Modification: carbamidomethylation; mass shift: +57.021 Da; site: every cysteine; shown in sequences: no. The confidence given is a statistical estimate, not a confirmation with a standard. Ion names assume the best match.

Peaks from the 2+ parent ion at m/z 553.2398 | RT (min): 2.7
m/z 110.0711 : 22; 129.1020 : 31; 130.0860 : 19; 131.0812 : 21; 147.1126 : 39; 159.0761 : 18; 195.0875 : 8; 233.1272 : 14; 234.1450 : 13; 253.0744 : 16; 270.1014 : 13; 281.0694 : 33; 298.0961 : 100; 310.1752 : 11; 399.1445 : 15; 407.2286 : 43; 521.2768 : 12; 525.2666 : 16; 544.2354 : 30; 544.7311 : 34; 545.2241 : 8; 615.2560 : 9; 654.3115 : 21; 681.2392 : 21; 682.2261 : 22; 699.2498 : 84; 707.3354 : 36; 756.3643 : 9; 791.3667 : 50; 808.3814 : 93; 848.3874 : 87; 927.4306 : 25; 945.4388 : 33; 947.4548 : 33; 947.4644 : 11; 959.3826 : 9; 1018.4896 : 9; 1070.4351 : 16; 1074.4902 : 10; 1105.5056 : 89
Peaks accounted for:
| m/z | ion |
|---|---|
| 110.0711 | imm(H) |
| 129.1020 | y(1)-18 |
| 130.0860 | y(1)-17 |
| 131.0812 | int TG-28 |
| 147.1126 | y(1) |
| 159.0761 | int TG |
| 270.1014 | a(2) |
| 298.0961 | b(2) |
| 310.1752 | y(2) |
| 399.1445 | b(3) |
| 407.2286 | y(3) |
| 544.2354 | prec-18(2+) |
| 544.7311 | prec-17(2+) |
| 681.2392 | b(6)-18 |
| 682.2261 | b(6)-17 |
| 699.2498 | b(6) |
| 707.3354 | y(6) |
| 808.3814 | y(7) |
| 927.4306 | y(8)-18 |
| 945.4388 | y(8) |
Candidate: CHTGENPYK (prob. 0.99)
Modified residues: only the fixed ones | Formula: C46H68N14O16S | Precursor error: -0.7 ppm | Backbone bonds with an ion: 6 of 8 | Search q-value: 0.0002

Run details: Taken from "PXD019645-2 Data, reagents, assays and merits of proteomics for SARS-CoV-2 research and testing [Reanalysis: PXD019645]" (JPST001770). The proteins were cleaved with trypsin. Instrument: Orbitrap Fusion Lumos.